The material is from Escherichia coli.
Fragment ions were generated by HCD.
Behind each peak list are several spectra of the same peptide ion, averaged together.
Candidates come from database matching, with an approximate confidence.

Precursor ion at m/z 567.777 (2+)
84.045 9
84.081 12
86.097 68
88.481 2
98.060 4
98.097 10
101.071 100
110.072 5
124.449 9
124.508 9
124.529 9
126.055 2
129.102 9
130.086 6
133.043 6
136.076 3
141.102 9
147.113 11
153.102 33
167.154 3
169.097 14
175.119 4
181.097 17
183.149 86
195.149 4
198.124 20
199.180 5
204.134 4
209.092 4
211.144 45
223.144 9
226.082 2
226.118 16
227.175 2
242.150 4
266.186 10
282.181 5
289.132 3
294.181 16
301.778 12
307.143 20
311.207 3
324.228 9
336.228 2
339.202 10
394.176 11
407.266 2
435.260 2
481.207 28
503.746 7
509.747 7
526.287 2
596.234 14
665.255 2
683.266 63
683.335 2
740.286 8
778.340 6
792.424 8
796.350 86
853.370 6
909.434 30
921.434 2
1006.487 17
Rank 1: [+57.0215]-APILSDSSCK[+57.0215] (secure)
Modifications: carbamidomethylation on the N-terminus and carbamidomethylation on K10; Calculated mass: 1133.5387 Da; Order not fixed by the main ion series: none
Fragment matches:
86.097 → L/I immonium
101.071 → a_1
183.149 → PI-CO internal
198.124 → a_2
199.180 → IL-CO internal
204.134 → y_1
211.144 → PI internal
226.118 → b_2
227.175 → IL internal
289.132 → y_2-H2O
307.143 → y_2
311.207 → a_3
324.228 → PIL internal
339.202 → b_3
394.176 → y_3
481.207 → y_4
503.746 → y_9^2+
526.287 → PILSD internal
596.234 → y_5
665.255 → y_6-H2O
683.266 → y_6
778.340 → y_7-H2O
796.350 → y_7
909.434 → y_8
1006.487 → y_9